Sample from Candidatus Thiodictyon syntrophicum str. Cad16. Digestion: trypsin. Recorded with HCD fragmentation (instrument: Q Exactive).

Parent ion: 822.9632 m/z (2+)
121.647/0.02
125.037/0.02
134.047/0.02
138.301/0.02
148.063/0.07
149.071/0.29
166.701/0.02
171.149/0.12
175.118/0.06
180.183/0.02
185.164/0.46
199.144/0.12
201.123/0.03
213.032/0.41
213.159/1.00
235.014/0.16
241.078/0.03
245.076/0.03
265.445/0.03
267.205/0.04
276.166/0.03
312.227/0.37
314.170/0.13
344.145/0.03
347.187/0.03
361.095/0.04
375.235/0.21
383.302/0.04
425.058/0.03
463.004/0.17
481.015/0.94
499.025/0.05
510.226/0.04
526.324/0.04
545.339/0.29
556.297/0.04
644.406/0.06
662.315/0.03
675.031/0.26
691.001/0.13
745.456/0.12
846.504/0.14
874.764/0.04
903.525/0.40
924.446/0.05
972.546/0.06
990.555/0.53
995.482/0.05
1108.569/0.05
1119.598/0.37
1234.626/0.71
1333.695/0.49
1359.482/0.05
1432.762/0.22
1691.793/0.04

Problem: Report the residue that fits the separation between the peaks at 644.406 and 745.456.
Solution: The step is 101.050; threonine (T) has residue mass 101.048 and matches it.

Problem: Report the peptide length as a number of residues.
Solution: Length: 16 residues.

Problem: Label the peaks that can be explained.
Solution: 213.159 b2, 1234.626 y12, 990.555 y10, 1333.695 y13, 185.164 a2, 903.525 y9, 1119.598 y11, 312.227 b3, 545.339 y5, 1432.762 y14, 375.235 y3, 846.504 y8, 314.170 int. VVD, 199.144 int. VV, 171.149 int. VV-CO, 745.456 y7, 175.118 y1, 644.406 y6, 972.546 y10-H2O, 526.324 b5, 201.123 int. TV, 276.166 y2, 245.076 int. DE, 344.145 int. VDE

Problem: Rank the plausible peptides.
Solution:
* LVVVDESGTTVGIVTR (very high)

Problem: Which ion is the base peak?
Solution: mz=213.159; ion=b2; description=the first 2 residues (LV), charge 1+

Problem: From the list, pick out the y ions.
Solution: y1, y2, y3, y5, y6, y7, y8, y9, y10, y11, y12, y13 and y14.

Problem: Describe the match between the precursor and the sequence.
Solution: The m/z should be 822.9620 in theory, so the error is +1.5 ppm.